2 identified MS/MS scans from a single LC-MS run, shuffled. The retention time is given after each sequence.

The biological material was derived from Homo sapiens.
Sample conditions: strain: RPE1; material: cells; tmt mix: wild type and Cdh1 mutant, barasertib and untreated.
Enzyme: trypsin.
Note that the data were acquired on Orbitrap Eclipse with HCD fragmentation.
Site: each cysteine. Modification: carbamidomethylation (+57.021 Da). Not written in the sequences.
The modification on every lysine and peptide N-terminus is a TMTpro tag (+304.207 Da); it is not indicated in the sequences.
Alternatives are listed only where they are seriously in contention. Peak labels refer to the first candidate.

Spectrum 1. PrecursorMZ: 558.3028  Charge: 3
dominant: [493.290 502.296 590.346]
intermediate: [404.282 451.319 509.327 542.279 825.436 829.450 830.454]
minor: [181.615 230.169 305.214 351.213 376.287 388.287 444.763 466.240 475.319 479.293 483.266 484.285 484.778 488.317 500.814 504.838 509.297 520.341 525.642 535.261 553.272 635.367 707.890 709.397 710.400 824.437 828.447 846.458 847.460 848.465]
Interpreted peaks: cleaved tag 305.21; int. PPR 351.21; a1 376.29; b1 404.28; y5-H3PO4++ 444.76; y1 451.32; int. DPPR 466.24; b2 475.32; y6-H3PO4++ 493.29; y2-H3PO4 520.34; precursor-H3PO4+++ 525.64; y6++ 542.28; b3 590.35; y3-H3PO4 635.37
Candidates: {"VADPPRDS[+79.9663]K": "99%"}
tR = 12.8 min

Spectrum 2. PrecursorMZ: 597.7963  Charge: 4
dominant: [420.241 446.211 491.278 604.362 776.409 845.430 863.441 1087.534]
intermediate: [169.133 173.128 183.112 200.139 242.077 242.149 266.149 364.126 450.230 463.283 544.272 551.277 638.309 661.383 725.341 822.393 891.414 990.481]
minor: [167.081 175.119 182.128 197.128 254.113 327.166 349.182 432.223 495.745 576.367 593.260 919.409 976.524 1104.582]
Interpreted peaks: int. VP-CO 169.13; y1 175.12; int. VP 197.13; int. LQ 242.15; y3 349.18; int. PVS[+79.9663] 364.13; b1 420.24; y4-H2O 432.22; y9-H3PO4++ 446.21; y4 450.23; a2 463.28; b2 491.28; y10-H3PO4++ 495.75; y11-H3PO4++ 544.27; y5 551.28; a3 576.37; y11++ 593.26; b3 604.36; y6 638.31; b4 661.38; y7 725.34; b5 776.41; y8 822.39; b6-H2O 845.43; b6 863.44; y9-H3PO4 891.41; b7 976.52; y10-H3PO4 990.48; y11-H3PO4 1087.53; b8 1104.58
Candidates: {"DALGDSLQVPVS[+79.9663]PSSTTSSR": "99%"}
tR = 60.9 min